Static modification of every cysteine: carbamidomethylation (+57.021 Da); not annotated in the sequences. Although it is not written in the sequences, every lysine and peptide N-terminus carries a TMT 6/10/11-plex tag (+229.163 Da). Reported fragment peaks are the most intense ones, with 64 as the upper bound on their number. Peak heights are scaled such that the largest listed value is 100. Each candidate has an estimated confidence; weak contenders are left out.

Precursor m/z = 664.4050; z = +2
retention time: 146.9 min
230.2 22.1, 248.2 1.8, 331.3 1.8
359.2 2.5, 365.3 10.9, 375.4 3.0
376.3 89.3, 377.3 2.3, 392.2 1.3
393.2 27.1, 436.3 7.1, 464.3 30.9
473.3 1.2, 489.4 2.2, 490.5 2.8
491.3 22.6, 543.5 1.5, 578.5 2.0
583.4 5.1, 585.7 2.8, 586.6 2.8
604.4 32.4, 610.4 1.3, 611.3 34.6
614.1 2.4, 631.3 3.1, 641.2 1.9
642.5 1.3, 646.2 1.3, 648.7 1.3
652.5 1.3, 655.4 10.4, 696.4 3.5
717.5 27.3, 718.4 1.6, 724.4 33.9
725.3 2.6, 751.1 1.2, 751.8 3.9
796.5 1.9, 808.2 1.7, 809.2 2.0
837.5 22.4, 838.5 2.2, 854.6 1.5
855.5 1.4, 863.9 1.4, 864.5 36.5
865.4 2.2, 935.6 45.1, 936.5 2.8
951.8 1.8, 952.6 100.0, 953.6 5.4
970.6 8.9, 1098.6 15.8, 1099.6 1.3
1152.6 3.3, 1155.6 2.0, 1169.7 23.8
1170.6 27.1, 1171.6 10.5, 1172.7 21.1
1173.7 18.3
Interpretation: YAFLLDK
Confidence: very high
Next best: none in contention
Modified residues: only the fixed ones
Cleavages seen: 6 of 6
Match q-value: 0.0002
From protein: Proto-oncogene vav (VAV1, P15498)
Matched peaks:
y(1)	376.3
y(2)	491.3
y(3)	604.4
y(4)	717.5
y(5)	864.5
y(6)	935.6
b(1)	393.2
b(2)	464.3
b(3)	611.3
b(4)	724.4
b(5)	837.5
b(6)	952.6
a(1)	365.3
a(2)	436.3
a(3)	583.4
a(4)	696.4
precursor-H2O++	655.4
y(1) M+1	377.3
y(4) M+1	718.4
b(4) M+1	725.3
b(5) M+1	838.5
y(5) M+1	865.4
y(6) M+1	936.5
b(6) M+1	953.6

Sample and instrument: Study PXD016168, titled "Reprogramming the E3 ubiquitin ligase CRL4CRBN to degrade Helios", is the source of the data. The sample derives from Homo sapiens. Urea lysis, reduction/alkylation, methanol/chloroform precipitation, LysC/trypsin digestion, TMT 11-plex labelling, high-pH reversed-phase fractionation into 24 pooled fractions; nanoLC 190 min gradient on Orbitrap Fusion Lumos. Recorded for this sample: run type: fraction series; strain: Jurkat; material: cells; health: T-cell acute lymphoblastic leukemia cell line; time: 4 hours; tmt channels: vehicle (DMSO) x3, ALV1 1 µM, ALV2 1 µM; fraction: 1. For digestion, trypsin was used. Instrument: Orbitrap Fusion Lumos; fragmentation: CID. Fragment tolerance: 0.5 m/z.